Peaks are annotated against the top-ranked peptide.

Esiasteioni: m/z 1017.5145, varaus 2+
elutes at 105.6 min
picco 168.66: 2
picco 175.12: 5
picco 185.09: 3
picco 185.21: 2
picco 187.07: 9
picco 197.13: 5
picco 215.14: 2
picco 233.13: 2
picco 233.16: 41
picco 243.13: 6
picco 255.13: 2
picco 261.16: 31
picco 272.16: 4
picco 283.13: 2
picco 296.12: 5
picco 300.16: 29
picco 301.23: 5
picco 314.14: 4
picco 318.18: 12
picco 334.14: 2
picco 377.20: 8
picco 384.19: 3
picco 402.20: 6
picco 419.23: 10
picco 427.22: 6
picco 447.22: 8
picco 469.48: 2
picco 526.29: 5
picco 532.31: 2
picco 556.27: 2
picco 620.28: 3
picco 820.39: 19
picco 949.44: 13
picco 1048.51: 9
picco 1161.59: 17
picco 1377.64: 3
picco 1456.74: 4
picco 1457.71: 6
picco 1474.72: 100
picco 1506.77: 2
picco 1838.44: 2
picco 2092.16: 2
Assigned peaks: y1+ +R (175.12), y3+ +AM (377.20), y5+ +NE (620.28), y7+ +SL (820.39), y8+ +E (949.44), y9+ +V (1048.51), y10+ +L (1161.59), y13+ +PSE (1474.72), b2+ +FI (261.16), b3+ +G (318.18), b4+ +E (447.22), a2+ (233.16), a4+ (419.23), internal-PS (185.09), internal-GE (187.07), internal-EI-CO (215.14), internal-EI (243.13), internal-PSE-H2O (296.12), internal-IGE (300.16), internal-PSE (314.14), internal-EIPS (427.22)
Peptide call: FIGEIPSELVESLNEAMR
Probability correct: 0.99
Not ruled out: none
Modified residues: none
Formula: C89H144N22O30S
Calculated monoisotopic mass: 2033.0139 Da
Error: +0.2 ppm
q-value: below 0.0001
Protein: ATP-dependent DNA helicase (pcrA, A0A0B6AB41)
Location: 636-653
Organism: Priestia megaterium
Observed mass: 2033.014 Da
Residues whose order the peaks leave open: F1-I2, P6-E8, S12-L13, N14-E15, A16-M17

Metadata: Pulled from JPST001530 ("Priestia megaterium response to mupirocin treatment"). Species sampled: Priestia megaterium NBRC 15308 = ATCC 14581. Sample conditions: strain: NBRC 15308 (ATCC 14581). Digestion enzyme: trypsin. The measurements were made on Q Exactive.